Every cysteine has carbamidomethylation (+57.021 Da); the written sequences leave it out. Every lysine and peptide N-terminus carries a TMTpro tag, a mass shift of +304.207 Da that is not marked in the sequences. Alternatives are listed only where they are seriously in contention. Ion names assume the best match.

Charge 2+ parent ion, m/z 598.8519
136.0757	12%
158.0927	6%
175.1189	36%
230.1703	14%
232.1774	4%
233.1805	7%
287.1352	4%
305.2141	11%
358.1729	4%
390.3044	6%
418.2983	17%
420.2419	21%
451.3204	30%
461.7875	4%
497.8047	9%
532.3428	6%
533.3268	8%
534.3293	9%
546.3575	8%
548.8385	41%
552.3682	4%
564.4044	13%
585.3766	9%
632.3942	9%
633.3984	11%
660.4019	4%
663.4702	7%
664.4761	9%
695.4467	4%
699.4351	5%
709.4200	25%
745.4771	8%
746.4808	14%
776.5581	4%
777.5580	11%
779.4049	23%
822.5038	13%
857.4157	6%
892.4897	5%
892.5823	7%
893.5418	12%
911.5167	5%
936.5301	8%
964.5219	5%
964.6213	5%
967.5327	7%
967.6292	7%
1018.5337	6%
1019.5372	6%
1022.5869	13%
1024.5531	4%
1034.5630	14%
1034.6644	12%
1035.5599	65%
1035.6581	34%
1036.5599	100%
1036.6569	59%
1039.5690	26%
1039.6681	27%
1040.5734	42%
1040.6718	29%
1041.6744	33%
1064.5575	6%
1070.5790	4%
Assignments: 175.12 = y1 | 779.40 = y7 | 418.30 = b1 | 546.36 = b3 | 709.42 = b4 | 822.50 = b5 | 893.54 = b6 | 1022.59 = b7 | 158.09 = y1-NH3 | 287.14 = y2-NH3 | 358.17 = y3-NH3 | 390.30 = a1 | 136.08 = imm Y | 305.21 = whole tag
Peptide call: IGAYLAER
P(correct): 98%
Mods: only the fixed ones
Chemical formula: C48[13C]7H90N12[15N]2O15
Monoisotopic mass: 1195.6886 Da
Matched intensity: 20%
Bond coverage: 6 of 7
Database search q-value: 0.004
From protein: Protein EFR3 homolog A (Efr3a, Q8BG67)
Organism: Mus musculus
Neutral mass: 1195.689 Da
Order not shown by the fragments: G2-A3

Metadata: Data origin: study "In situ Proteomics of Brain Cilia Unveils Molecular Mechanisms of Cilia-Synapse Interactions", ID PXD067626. Taxon: Mus musculus. Conditions of this sample: extract: streptavidin-enriched biotinylated proteins; fraction: fraction 6. Digestion enzyme: trypsin. MS/MS fragmentation: HCD.